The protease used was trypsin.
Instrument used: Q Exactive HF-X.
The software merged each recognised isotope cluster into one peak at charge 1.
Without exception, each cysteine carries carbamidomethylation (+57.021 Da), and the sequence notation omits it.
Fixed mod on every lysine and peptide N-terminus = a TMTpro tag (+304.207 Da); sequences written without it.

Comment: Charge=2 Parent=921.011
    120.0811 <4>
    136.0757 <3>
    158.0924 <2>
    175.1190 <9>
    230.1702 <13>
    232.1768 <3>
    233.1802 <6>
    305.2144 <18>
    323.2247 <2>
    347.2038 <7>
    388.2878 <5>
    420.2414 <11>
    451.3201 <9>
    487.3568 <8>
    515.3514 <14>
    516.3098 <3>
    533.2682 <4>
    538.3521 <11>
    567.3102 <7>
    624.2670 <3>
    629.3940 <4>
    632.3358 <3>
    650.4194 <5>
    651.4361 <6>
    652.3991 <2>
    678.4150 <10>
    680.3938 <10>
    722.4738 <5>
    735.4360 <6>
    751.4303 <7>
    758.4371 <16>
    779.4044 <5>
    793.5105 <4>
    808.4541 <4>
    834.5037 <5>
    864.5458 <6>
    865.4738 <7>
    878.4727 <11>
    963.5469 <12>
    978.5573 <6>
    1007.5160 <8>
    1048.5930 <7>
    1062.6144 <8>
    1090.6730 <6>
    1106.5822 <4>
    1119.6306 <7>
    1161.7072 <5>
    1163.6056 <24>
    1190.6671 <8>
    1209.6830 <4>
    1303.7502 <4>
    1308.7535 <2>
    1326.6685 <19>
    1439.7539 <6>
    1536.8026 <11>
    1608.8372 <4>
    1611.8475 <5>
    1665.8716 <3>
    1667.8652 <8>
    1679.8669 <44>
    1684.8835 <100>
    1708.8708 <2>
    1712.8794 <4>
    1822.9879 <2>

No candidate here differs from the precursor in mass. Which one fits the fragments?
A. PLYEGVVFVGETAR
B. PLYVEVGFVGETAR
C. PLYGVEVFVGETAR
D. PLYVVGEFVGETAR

Answer: C, PLYGVEVFVGETAR. Compare the matched b and y ions: 15 for A, 13 for B, 19 for C and 13 for D.

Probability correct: 0.99
Ion assignments: 120.0811 = imm(F), 136.0757 = imm(Y), 158.0924 = y1-NH3+, 175.1190 = y1+, 305.2144 = whole tag, 347.2038 = y3+, 487.3568 = a2+, 515.3514 = b2+, 533.2682 = y5+, 632.3358 = y6+, 650.4194 = a3+, 678.4150 = b3+, 735.4360 = b4+, 779.4044 = y7+, 834.5037 = b5+, 878.4727 = y8+, 963.5469 = b6+, 1007.5160 = y9+, 1062.6144 = b7+, 1106.5822 = y10+, 1163.6056 = y11+, 1209.6830 = b8+, 1308.7535 = b9+, 1326.6685 = y12+, 1439.7539 = y13+